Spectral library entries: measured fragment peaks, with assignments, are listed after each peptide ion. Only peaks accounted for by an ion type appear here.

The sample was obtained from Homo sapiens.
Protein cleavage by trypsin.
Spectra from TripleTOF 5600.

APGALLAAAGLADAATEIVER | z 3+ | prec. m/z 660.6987
86.09,467 (Imm-L/I)
155.08,139 (internal PG)
403.23,266 (y3)
410.24,181 (b5)
516.32,436 (y4)
594.37,551 (b7)
645.37,482 (y5)
665.40,551 (b8)
746.42,745 (y6)
793.45,1000 (b10)
817.45,868 (y7)
888.48,856 (y8)
906.56,467 (b11)
1003.51,212 (y9)
1074.57,428 (y10)
Assignment confidence: 0.99